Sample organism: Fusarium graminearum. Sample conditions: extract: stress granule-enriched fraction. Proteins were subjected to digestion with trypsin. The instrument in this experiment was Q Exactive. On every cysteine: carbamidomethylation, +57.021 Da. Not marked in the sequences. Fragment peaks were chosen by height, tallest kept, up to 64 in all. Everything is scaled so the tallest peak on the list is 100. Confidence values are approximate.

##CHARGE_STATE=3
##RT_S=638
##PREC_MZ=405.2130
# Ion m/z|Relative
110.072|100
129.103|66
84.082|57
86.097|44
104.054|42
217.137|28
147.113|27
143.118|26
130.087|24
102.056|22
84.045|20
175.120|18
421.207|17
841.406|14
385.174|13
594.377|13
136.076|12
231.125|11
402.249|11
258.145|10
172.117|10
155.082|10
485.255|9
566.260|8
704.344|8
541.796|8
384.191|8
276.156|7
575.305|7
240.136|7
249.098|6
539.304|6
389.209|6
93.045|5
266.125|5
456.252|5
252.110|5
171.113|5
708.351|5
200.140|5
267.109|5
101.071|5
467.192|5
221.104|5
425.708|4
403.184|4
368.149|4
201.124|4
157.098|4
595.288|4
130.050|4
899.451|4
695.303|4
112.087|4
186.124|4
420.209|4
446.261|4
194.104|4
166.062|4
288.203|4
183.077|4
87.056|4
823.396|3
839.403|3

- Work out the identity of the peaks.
  84.045 (immonium E-H2O) | 84.082 (immonium K-NH3) | 86.097 (immonium L/I) | 102.056 (immonium E) | 104.054 (immonium M) | 110.072 (immonium H) | 129.103 (y1-H2O) | 130.087 (y1-NH3) | 143.118 (internal AV-CO) | 147.113 (y1) | 171.113 (internal AV) | 217.137 (a2) | 249.098 (internal HE-H2O) | 258.145 (y2-H2O) | 267.109 (internal HE) | 276.156 (y2) | 420.209 (b7++) | 421.207 (y7++) | 446.261 (y4) | 467.192 (internal HEEA) | 485.255 (y8++) | 541.796 (y9++) | 575.305 (y5) | 704.344 (y6) | 823.396 (y7-H2O) | 839.403 (b7) | 841.406 (y7)

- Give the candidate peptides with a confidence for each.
  MIKHEEAVEK
ID confidence: 0.99
Lower-ranked matches: none close

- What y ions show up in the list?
  y1, y2, y4, y5, y6, y7, y8 and y9.

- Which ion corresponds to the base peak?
  The m/z 110.072 peak is immonium H, meaning the immonium ion of histidine.

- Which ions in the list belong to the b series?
  b7.